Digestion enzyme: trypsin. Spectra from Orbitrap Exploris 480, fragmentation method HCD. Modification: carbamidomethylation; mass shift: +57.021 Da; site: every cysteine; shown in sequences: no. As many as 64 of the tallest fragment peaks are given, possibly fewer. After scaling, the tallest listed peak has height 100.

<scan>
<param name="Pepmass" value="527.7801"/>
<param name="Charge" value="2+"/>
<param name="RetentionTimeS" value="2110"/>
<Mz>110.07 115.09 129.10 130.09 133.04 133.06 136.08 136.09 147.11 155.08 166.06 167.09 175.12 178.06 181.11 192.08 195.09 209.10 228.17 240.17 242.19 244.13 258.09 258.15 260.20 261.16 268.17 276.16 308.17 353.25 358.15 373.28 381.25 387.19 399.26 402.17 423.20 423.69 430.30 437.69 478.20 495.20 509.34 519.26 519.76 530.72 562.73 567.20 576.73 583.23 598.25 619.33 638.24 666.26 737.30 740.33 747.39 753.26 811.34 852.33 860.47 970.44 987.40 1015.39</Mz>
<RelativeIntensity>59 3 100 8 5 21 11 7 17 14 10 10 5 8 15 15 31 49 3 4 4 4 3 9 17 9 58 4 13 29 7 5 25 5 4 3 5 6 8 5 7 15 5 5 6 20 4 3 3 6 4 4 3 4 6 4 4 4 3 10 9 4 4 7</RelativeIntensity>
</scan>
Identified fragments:
- y1 +K, 147.11
- y2 +E, 276.16
- y5 +TIE, 619.33
- y6 +Q, 747.39
- y7 +L, 860.47
- b2 +GH, 195.09
- b3 +L, 308.17
- y1-H2O, 129.10
- y1-NH3, 130.09
- y2-H2O, 258.15
- y3-H2O, 387.19
- a2, 167.09
- precursor-NH3++, 519.26
- H immonium, 110.07
Peptide candidates:
1. GHLQTIEEK, 99%
Modified residues: none
Molecular formula: C45H75N13O16
Mass error: +0.2 ppm
Matched intensity: 36%
Termini: one end was not made by the enzyme